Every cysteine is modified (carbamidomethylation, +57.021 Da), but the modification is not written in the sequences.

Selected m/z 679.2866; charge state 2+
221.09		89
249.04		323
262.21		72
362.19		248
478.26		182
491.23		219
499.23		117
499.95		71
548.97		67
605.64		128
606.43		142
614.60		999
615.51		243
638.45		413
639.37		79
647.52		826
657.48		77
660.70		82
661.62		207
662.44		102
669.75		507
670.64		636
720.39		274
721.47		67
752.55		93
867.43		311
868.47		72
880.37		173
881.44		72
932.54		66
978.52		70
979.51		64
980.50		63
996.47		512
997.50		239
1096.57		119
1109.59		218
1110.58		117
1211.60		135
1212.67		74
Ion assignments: [(262.21, "y2 +DK"), (478.26, "y4 +SE"), (606.43, "y5 +Q"), (720.39, "y6 +N"), (867.43, "y7 +M(+15.99)"), (996.47, "y8 +E"), (1109.59, "y9 +I"), (249.04, "b2 +(-17.03)-QH"), (362.19, "b3 +I"), (491.23, "b4 +E"), (638.45, "b5 +M(+15.99)"), (752.55, "b6 +N"), (880.37, "b7 +Q"), (1096.57, "b9 +SE"), (548.97, "b9 2+"), (1211.60, "b10 +D"), (978.52, "y8-H2O"), (221.09, "a2"), (670.64, "precursor-H2O 2+"), (639.37, "b5 iso1"), (721.47, "y6 iso1"), (868.47, "y7 iso1"), (881.44, "b7 iso1"), (997.50, "y8 iso1"), (1110.58, "y9 iso1"), (1212.67, "b10 iso1")]
Call: (-17.03)-QHIEM(+15.99)NQSEDK
Confidence in the match: very strong
PTMs: cyclisation to pyroglutamate on the N-terminus and oxidation on M5; Elemental formula: C54H84N16O23S; Monoisotopic mass: 1356.5616 Da; Matched intensity: 59%; Backbone bonds with an ion: 8 of 10; From protein: Uncharacterized protein YvfG (yvfG, P71066); Stretches of unproven order: Q1-H2, S8-E9

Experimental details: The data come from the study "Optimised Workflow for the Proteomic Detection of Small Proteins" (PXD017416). The sample originates from Bacillus subtilis subsp. subtilis str. 168. Recorded for this sample: strain: 168 trp+; material: cells (intracellular proteins); extract: Lys-C digest; method: LTQ Orbitrap Elite, CID. Acquired with CID fragmentation. The fragment scans are low resolution (about ±0.5 m/z).